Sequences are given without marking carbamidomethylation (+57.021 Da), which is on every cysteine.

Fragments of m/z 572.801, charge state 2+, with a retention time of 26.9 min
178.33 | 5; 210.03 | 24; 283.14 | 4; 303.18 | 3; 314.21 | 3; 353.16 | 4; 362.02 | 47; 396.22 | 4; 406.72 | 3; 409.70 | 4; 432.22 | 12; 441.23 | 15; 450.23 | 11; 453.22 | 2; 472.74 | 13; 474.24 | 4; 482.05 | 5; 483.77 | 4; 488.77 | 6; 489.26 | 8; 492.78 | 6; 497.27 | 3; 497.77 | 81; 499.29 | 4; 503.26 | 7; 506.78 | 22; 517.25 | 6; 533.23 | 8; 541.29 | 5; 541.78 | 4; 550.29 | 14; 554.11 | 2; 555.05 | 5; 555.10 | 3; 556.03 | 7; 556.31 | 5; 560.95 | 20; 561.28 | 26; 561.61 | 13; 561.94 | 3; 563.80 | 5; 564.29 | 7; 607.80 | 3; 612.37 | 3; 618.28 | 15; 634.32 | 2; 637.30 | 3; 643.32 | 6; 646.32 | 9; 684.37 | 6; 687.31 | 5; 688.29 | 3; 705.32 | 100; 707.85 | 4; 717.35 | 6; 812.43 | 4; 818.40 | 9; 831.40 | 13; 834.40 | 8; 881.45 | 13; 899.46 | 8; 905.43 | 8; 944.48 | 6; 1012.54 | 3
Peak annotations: {"b3": 314.21, "y8^2+": 472.74, "b5": 499.29, "y4": 533.23, "precursor-H2O^2+": 563.80, "precursor-NH3^2+": 564.29, "b6": 612.37, "y5": 646.32, "y6": 717.35, "y7": 831.40, "y8": 944.48}
What it could be: {"SLINAINDER": 0.90}
Elemental formula: C47H81N15O18
Organism: Staphylococcus aureus
Neutral mass: 1143.587 Da
Residues the ladder does not order: S1-L2, N7-R10

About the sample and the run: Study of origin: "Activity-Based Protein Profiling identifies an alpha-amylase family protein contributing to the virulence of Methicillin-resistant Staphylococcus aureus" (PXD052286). The biological source of the sample is Staphylococcus aureus. Recorded for this sample: strain: USA300 JE2; material: cells; medium: tryptic soy agar with 100 mM MgCl2; time: 24 h growth; extract: streptavidin enrichment of probe-labelled proteins. Peptides were generated by digestion with trypsin. Run on LTQ Orbitrap, fragmented with CID.